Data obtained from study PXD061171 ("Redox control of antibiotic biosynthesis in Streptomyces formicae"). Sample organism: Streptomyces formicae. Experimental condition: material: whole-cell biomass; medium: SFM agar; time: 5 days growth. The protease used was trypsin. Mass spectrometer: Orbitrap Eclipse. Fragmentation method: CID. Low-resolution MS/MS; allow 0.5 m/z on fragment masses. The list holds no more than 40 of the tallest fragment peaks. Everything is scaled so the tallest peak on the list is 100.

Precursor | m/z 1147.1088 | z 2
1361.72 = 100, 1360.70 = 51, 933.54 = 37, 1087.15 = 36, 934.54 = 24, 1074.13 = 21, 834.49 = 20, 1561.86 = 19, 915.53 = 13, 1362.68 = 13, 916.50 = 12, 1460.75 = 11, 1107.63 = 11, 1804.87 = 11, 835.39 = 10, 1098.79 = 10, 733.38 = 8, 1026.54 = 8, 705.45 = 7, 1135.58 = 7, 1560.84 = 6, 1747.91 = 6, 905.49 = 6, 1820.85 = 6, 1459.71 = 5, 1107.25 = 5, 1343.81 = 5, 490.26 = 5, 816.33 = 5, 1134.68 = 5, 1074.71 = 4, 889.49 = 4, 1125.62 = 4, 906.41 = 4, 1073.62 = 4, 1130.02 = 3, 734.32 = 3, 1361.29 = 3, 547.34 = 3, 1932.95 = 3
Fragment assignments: 1134.68 y9; 1360.70 y11 +PE; 1560.84 y13 +TV; 490.26 b2 +[+304.2071]-GQ; 547.34 b3 +G; 733.38 b4 +W; 933.54 b6 +TV; 1343.81 y11-NH3; 915.53 b6-H2O; 705.45 a4; 834.49 y6 or b5; 734.32 b4 M+1; 934.54 b6 M+1
Match: [+304.2071]-GQGWTVPETQANFVWLR (0.99)
PTMs: a TMTpro tag on the N-terminus
Precursor mass error: +2.4 ppm
Intensity explained: 36%
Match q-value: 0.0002
Taxon: Streptomyces formicae
Neutral mass: 2292.203 Da
Order taken from the database: G1-Q2, T5-V6, P7-E8, T9-R17